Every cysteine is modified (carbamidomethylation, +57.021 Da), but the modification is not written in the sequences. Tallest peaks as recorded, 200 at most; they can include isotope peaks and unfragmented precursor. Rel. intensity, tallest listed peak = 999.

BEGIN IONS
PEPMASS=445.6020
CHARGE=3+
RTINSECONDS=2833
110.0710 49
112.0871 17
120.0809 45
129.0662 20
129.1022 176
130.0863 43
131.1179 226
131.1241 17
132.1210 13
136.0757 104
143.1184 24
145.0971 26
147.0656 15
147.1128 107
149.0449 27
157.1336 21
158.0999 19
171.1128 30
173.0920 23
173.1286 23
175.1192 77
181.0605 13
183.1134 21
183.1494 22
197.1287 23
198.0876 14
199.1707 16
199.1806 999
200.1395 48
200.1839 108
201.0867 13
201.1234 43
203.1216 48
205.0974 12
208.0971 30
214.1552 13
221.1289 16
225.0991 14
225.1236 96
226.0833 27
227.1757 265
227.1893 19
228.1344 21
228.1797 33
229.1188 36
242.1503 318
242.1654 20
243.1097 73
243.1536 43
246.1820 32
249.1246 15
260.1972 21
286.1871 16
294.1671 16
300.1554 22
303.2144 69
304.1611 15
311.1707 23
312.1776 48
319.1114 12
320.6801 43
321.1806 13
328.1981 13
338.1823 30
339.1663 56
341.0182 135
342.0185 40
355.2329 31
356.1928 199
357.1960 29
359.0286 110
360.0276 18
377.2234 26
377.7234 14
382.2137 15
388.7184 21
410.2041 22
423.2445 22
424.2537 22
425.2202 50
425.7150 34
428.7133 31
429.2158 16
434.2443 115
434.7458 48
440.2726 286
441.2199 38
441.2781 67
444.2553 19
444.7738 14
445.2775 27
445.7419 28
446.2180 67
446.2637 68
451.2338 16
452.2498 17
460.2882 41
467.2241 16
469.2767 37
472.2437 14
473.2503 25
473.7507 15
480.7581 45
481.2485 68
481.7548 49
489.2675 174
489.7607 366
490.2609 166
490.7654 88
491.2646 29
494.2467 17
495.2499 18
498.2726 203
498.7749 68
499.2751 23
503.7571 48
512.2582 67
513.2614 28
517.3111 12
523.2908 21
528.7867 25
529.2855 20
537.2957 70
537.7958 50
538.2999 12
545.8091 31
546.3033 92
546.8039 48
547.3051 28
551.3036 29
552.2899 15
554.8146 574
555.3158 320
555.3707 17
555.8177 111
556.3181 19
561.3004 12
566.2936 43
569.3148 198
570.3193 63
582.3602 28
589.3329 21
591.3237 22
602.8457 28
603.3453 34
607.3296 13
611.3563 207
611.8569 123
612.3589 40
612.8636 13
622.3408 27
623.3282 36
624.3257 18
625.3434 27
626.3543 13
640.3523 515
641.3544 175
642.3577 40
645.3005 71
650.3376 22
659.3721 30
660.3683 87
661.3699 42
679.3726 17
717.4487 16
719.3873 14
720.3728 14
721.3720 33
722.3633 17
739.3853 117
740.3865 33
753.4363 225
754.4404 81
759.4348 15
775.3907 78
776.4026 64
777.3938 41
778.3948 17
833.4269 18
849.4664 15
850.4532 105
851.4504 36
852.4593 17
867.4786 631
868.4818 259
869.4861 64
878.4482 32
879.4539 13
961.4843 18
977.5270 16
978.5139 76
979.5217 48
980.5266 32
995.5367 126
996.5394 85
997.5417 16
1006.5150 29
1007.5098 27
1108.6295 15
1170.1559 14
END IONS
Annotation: 147.1128 y(1), 303.2144 y(2), 440.2726 y(3), 569.3148 y(4), 640.3523 y(5), 320.6801 y(5)^2+, 753.4363 y(6), 377.2234 y(6)^2+, 867.4786 y(7), 434.2443 y(7)^2+, 995.5367 y(8), 498.2726 y(8)^2+, 1108.6295 y(9), 554.8146 y(9)^2+, 611.3563 y(10)^2+, 227.1757 b(2), 582.3602 b(5), 129.1022 y(1)-H2O, 130.0863 y(1)-NH3, 286.1871 y(2)-NH3, 423.2445 y(3)-NH3, 551.3036 y(4)-H2O, 552.2899 y(4)-NH3, 622.3408 y(5)-H2O, 623.3282 y(5)-NH3, 849.4664 y(7)-H2O, 850.4532 y(7)-NH3, 977.5270 y(8)-H2O, 978.5139 y(8)-NH3, 489.2675 y(8)-H2O^2+, 489.7607 y(8)-NH3^2+, 545.8091 y(9)-H2O^2+, 546.3033 y(9)-NH3^2+, 602.8457 y(10)-NH3^2+, 199.1806 a(2), 173.0920 internal AE-CO, 200.1395 internal NL-CO, 201.0867 internal AE, 214.1552 internal LQ-CO, 228.1344 internal NL, 242.1503 internal LQ, 243.1097 internal QN, 294.1671 internal HR, 355.2329 internal ILQ, 356.1928 internal LQN, 469.2767 internal ILQN, 494.2467 internal AEHR, 110.0710 imm(H), 112.0871 imm(R-NH3), 200.1839 a(2) iso1, 228.1797 b(2) iso1, 243.1536 internal LQ iso1, 321.1806 y(5)^2+ iso1, 357.1960 internal LQN iso1, 377.7234 y(6)^2+ iso1, 434.7458 y(7)^2+ iso1, 441.2781 y(3) iso1, 490.2609 y(8)-NH3^2+ iso1, 490.7654 y(8)-NH3^2+ iso2, 491.2646 y(8)-NH3^2+ iso3, 498.7749 y(8)^2+ iso1, 499.2751 y(8)^2+ iso2, 546.8039 y(9)-NH3^2+ iso1, 547.3051 y(9)-NH3^2+ iso2, 555.3158 y(9)^2+ iso1, 555.8177 y(9)^2+ iso2, 556.3181 y(9)^2+ iso3, 570.3193 y(4) iso1, 603.3453 y(10)-NH3^2+ iso1, 611.8569 y(10)^2+ iso1, 612.3589 y(10)^2+ iso2, 612.8636 y(10)^2+ iso3, 624.3257 y(5)-NH3 iso1, 641.3544 y(5) iso1, 642.3577 y(5) iso2, 754.4404 y(6) iso1, 851.4504 y(7)-NH3 iso1, 852.4593 y(7)-NH3 iso2, 868.4818 y(7) iso1, 869.4861 y(7) iso2, 979.5217 y(8)-NH3 iso1, 980.5266 y(8)-NH3 iso2, 996.5394 y(8) iso1, 997.5417 y(8) iso2
Candidate: IILQNLAEHRK (very strong)
Chemical formula: C59H103N19O16
Precursor mass error: +0.9 ppm
Backbone bonds with an ion: 10 of 10
Source protein: Adenosylcobinamide amidohydrolase (GQ588_01745, A0A857DF88)
Residues the ladder does not order: none

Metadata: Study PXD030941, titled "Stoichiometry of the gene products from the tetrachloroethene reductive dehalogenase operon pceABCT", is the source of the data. The specimen is from Dehalobacter restrictus. Digestion was done with trypsin. These are HCD spectra acquired on Orbitrap Exploris 480.